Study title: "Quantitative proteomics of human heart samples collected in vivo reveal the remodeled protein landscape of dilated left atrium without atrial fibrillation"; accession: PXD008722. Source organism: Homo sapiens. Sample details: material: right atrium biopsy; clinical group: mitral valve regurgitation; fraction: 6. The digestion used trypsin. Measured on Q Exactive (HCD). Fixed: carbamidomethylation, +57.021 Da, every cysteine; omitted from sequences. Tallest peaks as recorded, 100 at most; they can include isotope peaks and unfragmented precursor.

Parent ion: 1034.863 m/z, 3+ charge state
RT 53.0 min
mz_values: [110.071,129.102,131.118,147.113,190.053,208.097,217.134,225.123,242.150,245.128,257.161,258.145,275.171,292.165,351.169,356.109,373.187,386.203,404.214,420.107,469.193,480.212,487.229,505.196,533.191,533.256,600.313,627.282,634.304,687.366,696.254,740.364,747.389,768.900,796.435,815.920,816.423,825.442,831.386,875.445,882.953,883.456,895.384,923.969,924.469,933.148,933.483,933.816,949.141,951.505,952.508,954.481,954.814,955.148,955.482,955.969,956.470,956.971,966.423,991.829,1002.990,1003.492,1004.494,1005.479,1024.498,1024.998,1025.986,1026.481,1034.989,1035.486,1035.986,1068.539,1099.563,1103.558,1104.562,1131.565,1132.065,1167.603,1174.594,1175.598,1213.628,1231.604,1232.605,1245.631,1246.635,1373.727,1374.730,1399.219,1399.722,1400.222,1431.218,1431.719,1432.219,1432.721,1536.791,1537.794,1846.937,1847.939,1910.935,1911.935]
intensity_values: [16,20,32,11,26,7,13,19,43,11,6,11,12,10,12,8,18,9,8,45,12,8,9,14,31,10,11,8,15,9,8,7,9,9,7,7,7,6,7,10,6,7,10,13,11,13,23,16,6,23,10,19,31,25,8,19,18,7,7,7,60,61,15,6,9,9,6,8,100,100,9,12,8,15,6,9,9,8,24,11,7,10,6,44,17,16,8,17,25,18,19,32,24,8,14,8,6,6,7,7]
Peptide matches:
1. IQPFQNLTLHPASSSLHYSLQLFEGM(ox)K | very high, 99%
Elemental formula: C141H216N36O41S
Theoretical neutral mass: 3101.5644 Da
Matched intensity: 36%
Cleavages seen: 11 of 26
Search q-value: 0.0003
Protein match: Branched-chain-amino-acid aminotransferase, mitochondrial (BCAT2, O15382)
Residues: 80-106
Explained peaks: immonium H 110.071, y1-H2O 129.102, y1 147.113, b2-NH3 225.123, b2 242.150, y3 351.169, internal QPF 373.187, y4 480.212, internal PFQN 487.229, internal PFQNL 600.313, y5 627.282, y6 740.364, y17-CH4SO++ 923.969, y17-CH4SO++ iso1 924.469, y25+++ 954.481, y25+++ iso1 954.814, y25+++ iso2 955.148, y25+++ iso3 955.482, y17++ 955.969, y17++ iso1 956.470, y17++ iso2 956.971, y18++ 1024.498, y18++ iso1 1024.998, y9 1068.539, y20-CH4SO++ 1099.563, y20++ 1131.565, y20++ iso1 1132.065, y10-CH4SO 1167.603, y10 1231.604, y10 iso1 1232.605, y25-CH4SO++ 1399.219, y25-CH4SO++ iso1 1399.722, y25-CH4SO++ iso2 1400.222, y25++ 1431.218, y25++ iso1 1431.719, y25++ iso2 1432.219, y25++ iso3 1432.721, y17-CH4SO 1846.937, y17-CH4SO iso1 1847.939, y17 1910.935, y17 iso1 1911.935